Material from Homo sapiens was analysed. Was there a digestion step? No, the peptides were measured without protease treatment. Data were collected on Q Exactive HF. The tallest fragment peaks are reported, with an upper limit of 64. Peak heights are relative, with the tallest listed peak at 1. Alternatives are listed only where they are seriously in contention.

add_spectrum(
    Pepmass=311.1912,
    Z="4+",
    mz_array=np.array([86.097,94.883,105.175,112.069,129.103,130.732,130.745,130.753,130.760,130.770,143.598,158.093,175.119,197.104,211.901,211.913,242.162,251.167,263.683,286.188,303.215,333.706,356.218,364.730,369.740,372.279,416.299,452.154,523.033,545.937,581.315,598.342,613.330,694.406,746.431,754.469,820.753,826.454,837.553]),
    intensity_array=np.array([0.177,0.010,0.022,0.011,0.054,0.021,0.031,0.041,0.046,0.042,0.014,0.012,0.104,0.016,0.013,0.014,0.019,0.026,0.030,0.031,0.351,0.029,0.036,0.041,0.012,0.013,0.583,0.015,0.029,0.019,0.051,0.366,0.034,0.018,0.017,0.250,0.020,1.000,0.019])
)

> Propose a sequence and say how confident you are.
GRIRDIDLKR
Assignment confidence: confident
Competing matches: -

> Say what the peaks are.
86.097 imm(L/I) | 143.598 y2-NH3++ | 158.093 y1-NH3 | 175.119 y1 | 197.104 b2-NH3 | 242.162 b4++ | 286.188 y2-NH3 | 303.215 y2 | 356.218 b6++ | 416.299 y3 | 581.315 b5-NH3 | 598.342 b5 | 694.406 b6-NH3 | 826.454 b7

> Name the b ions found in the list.
b4, b5, b6 and b7.

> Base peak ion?
That's b7 at m/z 826.454, in other words the first 7 residues (GRIRDID), charge 1+.

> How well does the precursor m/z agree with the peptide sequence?
We calculate m/z 311.1914, so the error is -0.6 ppm.

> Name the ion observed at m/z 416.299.
At m/z 416.299 the ion is y3, which denotes the last 3 residues (LKR), charge 1+.